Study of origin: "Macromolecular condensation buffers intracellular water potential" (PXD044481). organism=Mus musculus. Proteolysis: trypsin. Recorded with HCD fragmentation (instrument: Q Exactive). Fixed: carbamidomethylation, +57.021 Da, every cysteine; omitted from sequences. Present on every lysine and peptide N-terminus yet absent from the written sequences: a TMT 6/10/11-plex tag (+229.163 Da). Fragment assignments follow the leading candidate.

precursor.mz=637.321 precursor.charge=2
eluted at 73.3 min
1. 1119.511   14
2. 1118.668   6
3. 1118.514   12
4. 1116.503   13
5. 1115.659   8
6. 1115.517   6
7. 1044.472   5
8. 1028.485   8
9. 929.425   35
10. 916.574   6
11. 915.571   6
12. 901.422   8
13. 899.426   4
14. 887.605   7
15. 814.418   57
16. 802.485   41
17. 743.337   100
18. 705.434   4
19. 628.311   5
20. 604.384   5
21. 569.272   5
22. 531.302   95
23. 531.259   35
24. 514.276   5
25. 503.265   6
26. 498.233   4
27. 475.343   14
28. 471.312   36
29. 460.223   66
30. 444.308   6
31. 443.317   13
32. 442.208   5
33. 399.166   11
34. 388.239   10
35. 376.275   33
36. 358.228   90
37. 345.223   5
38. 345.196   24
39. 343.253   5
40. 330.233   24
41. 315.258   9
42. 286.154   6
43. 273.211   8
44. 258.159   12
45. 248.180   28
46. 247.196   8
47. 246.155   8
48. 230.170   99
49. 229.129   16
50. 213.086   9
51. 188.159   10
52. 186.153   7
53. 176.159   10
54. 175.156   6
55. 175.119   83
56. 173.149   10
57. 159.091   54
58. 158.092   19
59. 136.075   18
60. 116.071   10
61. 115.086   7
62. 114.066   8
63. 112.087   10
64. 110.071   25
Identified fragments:
175.12: y1
246.16: y2
345.22: y3
531.30: y4
814.42: y7
345.20: b1
460.22: b2
531.26: b3
628.31: b4
743.34: b5
929.43: b6
1028.49: b7
158.09: y1-NH3
229.13: y2-NH3
514.28: y4-NH3
442.21: b2-H2O
503.27: a3
901.42: a6
213.09: internal PD
258.16: internal WV-CO
286.15: internal WV
399.17: internal PDW
498.23: internal PDWV
569.27: internal PDWVA
112.09: imm(R-NH3)
159.09: imm(W)
230.17: cleaved tag
Proposed sequence: DDAPDWVAR
Estimated probability: 99%
Lower-ranked matches: -
PTMs: only the fixed ones | Formula: C53[13C]4H85N14[15N]O18 | From protein: Amidophosphoribosyltransferase (Ppat, Q8CIH9) | Observed mass: 1272.627 Da | Order not fixed by the main ion series: none
Probably mixed in: QIPTEVK, 2+, precursor 636.90. Ions: y1 376.28, b2 471.31, y2 475.34, y3 604.38, y4 705.43, y5 802.49, y6 915.57